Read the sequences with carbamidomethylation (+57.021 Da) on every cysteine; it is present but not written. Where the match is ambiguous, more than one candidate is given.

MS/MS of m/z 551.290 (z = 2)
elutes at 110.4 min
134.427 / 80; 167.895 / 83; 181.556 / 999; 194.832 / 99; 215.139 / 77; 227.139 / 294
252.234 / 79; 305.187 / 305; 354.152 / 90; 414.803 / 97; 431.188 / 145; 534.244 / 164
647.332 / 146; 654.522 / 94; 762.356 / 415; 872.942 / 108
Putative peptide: [Acetyl]-ALLDLCGAAR [highly likely, 90%]
Monoisotopic mass: 1100.5648 Da | Intensity explained: 31% | Backbone bonds with an ion: 4 of 9 | Observed mass: 1100.565 Da | Order taken from the database: A1-L2, C6-R10
Fragment matches:
b2	227.139
y5	534.244
y6	647.332
y7	762.356

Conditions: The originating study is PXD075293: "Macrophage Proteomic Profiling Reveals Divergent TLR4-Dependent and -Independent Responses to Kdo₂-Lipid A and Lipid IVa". The sample derives from Mus musculus. Conditions of this sample: strain: immortalized bone-marrow-derived macrophages (iBMDM); material: cells; genotype: wild type; treatment: Pam3CSK4 priming then transfected Kdo2-lipid A (double stimulation); time: 6 h priming then 24 h transfection. Proteins were subjected to digestion with trypsin. Instrument: LTQ Orbitrap Elite (fragmentation by HCD).